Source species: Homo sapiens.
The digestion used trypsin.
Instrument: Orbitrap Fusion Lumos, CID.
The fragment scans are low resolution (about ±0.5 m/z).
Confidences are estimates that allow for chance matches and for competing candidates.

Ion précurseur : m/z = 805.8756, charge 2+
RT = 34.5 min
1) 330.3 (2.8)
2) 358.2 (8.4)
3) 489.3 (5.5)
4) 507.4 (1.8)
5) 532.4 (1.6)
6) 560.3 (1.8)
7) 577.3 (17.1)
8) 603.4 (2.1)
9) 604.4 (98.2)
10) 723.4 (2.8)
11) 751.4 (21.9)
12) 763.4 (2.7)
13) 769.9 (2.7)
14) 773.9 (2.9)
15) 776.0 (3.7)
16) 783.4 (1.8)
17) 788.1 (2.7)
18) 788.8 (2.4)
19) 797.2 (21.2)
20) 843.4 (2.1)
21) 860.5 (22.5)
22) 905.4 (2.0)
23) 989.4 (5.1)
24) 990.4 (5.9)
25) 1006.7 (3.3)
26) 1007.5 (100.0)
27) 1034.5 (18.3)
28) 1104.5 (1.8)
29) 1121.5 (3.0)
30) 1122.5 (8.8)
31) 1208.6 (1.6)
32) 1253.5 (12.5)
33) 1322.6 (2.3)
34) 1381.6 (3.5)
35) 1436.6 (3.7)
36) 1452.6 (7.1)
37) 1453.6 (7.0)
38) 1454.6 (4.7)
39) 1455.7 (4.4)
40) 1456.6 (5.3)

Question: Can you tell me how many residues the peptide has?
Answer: It has 12 residues.

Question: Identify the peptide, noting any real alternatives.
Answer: (tmt)-QMDFPGESSNNR, probability 0.99

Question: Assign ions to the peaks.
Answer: 330.3 -> a1, 358.2 -> b1, 489.3 -> b2, 560.3 -> y5-NH3, 577.3 -> y5, 604.4 -> b3, 723.4 -> a4, 751.4 -> b4, 763.4 -> y7, 797.2 -> p-H2O(2+), 843.4 -> y8-NH3, 860.5 -> y8, 905.4 -> b6, 989.4 -> y9-H2O, 990.4 -> y9-NH3, 1007.5 -> y9, 1034.5 -> b7, 1121.5 -> b8, 1122.5 -> y10, 1208.6 -> b9, 1253.5 -> y11, 1322.6 -> b10, 1436.6 -> b11

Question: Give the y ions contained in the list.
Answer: y5, y7, y8, y9, y10 and y11.

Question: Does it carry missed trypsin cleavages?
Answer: No missed cleavages.